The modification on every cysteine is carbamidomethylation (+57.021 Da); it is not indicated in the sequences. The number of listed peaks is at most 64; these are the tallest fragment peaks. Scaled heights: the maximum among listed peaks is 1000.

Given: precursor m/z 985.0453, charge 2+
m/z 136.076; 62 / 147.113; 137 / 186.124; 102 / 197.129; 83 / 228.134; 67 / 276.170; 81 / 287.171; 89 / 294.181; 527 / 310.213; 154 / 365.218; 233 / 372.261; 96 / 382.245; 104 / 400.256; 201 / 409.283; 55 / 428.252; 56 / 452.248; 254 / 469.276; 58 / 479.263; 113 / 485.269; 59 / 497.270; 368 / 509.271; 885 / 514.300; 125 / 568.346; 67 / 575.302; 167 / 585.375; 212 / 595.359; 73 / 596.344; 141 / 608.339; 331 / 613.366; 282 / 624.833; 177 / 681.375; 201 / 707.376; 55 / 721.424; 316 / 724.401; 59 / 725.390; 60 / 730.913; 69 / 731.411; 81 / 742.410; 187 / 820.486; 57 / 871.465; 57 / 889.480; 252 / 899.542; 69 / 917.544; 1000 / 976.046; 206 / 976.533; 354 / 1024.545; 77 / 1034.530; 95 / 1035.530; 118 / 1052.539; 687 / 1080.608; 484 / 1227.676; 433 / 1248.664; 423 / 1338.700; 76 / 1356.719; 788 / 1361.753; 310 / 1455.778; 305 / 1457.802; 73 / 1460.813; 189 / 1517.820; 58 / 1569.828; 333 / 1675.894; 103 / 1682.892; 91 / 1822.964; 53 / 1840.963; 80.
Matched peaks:
- y1, 147.113
- y2, 294.181
- y3, 365.218
- y4, 452.248
- y5, 509.271
- y6, 608.339
- y7, 721.424
- y8, 820.486
- y9, 917.544
- y10, 1080.608
- y11, 1227.676
- y12, 1356.719
- y13, 1455.778
- y14, 1569.828
- y17, 1840.963
- b2, 186.124
- b3, 287.171
- b4, 400.256
- b5, 514.300
- b6, 613.366
- b7, 742.410
- b8, 889.480
- b9, 1052.539
- b10(2+), 575.302
- b11, 1248.664
- b11(2+), 624.833
- b12, 1361.753
- b12(2+), 681.375
- b13, 1460.813
- b13(2+), 730.913
- b14, 1517.820
- b16, 1675.894
- b17, 1822.964
- y2-18, 276.170
- y9-18, 899.542
- y12-18, 1338.700
- b4-18, 382.245
- b5-17, 497.270
- b6-18, 595.359
- b6-17, 596.344
- b7-18, 724.401
- b7-17, 725.390
- b8-18, 871.465
- b9-18, 1034.530
- a4, 372.261
- a6, 585.375
- a9, 1024.545
- p-18(2+), 976.046
- p-17(2+), 976.533
- internal PV, 197.129
- internal LN, 228.134
- internal PVL, 310.213
- internal PVLV, 409.283
- internal TLNV, 428.252
- imm Y, 136.076
- b13(2+) 13C, 731.411
- b9-18 13C, 1035.530
Call: KGTLNVEFYPVLVGSAFK [very high, 99%]
Mods: none | Elemental formula: C94H145N21O25 | Matched intensity: 96% | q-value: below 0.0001 | Protein: Elongation factor G (fusA, A0ABN3ZF15) | Position in protein: 246-263 | Species: Bacillus atrophaeus | Neutral mass: 1968.076 Da

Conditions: The sample originates from Bacillus atrophaeus ATCC 9372. The sample: strain: ATCC 9372; material: spores; extract: SDS-PAGE single band, trypsin digest. Digested with trypsin. Mass spectrometer used: Q Exactive HF.